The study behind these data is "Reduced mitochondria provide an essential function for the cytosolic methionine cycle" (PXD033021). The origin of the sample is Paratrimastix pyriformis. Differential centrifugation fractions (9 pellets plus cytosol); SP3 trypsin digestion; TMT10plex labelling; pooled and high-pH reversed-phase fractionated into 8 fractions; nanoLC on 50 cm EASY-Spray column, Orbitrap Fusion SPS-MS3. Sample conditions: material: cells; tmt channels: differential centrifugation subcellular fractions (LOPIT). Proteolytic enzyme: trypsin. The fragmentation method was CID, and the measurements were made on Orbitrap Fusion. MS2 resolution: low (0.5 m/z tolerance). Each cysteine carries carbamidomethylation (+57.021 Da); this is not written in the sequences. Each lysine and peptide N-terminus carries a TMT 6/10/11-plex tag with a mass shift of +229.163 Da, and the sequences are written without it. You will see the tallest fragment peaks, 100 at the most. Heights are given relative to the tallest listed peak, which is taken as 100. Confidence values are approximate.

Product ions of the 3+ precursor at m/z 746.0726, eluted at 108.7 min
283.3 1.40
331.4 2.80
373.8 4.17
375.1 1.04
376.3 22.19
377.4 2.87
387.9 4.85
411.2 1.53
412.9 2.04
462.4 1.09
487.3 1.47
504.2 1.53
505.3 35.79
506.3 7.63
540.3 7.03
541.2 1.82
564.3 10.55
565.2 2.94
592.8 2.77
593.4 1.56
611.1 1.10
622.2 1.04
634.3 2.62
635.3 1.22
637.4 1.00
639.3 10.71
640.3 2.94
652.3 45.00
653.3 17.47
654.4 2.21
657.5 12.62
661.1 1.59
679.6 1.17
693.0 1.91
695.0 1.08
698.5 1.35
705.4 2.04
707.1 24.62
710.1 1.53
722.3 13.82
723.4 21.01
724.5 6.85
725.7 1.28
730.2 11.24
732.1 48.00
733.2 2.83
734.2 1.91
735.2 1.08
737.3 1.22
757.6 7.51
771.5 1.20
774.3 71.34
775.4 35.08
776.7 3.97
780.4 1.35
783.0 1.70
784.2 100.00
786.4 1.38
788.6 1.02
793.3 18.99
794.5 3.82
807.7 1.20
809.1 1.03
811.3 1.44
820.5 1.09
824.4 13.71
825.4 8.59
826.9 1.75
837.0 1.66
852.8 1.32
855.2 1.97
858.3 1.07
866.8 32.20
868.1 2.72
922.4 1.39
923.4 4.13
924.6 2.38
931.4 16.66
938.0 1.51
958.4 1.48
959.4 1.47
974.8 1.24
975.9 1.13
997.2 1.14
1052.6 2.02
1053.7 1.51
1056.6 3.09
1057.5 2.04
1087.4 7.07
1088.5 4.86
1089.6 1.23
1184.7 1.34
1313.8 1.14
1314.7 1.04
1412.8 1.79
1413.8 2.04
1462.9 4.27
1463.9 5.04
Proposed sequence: YGNPIPGQQEVTAFEK (secure)
Mods: only the fixed ones; Chemical formula: C96[13C]8H160N22[15N]2O30; Monoisotopic mass: 2235.1941 Da; Error: +0.8 ppm; Explained intensity: 79%; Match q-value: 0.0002; Neutral mass: 2235.196 Da; Residues whose order the peaks leave open: Y1-N3, P4-I5, P6-Q8
Peak annotations:
376.3: y1
377.4: y1 13C
412.9: y5^2+
505.3: y2
506.3: y2 13C
564.3: b3
565.2: b3 13C
592.8: b9^2+
634.3: y3-H2O
635.3: y3-H2O 13C
652.3: y3
653.3: y3 13C
657.5: b10^2+
705.4: y4-H2O
707.1: b11^2+
723.4: y4
724.5: y4 13C
732.1: y11^2+
757.6: b12^2+
774.3: b5
775.4: b5 13C
784.2: b13-H2O^2+
793.3: b13^2+
824.4: y5
825.4: y5 13C
866.8: b14^2+
923.4: y6
924.6: y6 13C
931.4: b15^2+
1052.6: y7
1053.7: y7 13C
1056.6: b8
1057.5: b8 13C